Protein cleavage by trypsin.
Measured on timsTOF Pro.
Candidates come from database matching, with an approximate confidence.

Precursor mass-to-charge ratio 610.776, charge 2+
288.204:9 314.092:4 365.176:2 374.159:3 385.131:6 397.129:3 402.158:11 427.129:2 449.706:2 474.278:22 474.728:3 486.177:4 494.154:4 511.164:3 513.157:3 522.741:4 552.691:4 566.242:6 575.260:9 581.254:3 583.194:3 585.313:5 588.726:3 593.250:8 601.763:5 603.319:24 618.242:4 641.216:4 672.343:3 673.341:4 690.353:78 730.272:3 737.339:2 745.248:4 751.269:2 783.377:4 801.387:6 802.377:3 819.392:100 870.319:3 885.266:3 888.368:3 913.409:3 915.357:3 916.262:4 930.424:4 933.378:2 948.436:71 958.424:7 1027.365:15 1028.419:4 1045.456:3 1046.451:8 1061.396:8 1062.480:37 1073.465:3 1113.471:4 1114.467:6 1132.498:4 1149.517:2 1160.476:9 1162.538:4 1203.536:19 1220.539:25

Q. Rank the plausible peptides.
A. ASNEESEWLR (99%)

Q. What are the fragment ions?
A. y2 (288.204), b4-NH3 (385.131), b4 (402.158), y3 (474.278), y7++ (474.728), y8-H2O++ (522.741), y9++ (575.260), y4-H2O (585.313), y4 (603.319), b6 (618.242), y5-H2O (672.343), y5-NH3 (673.341), y5 (690.353), y6-H2O (801.387), y6-NH3 (802.377), y6 (819.392), b8-H2O (915.357), y7-H2O (930.424), y7 (948.436), b9-H2O (1028.419), y8-NH3 (1045.456), b9 (1046.451), y8 (1062.480), y9-NH3 (1132.498), y9 (1149.517)

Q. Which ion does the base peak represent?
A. m/z 819.392 is identified as y6, representing the last 6 residues (ESEWLR), charge 1+.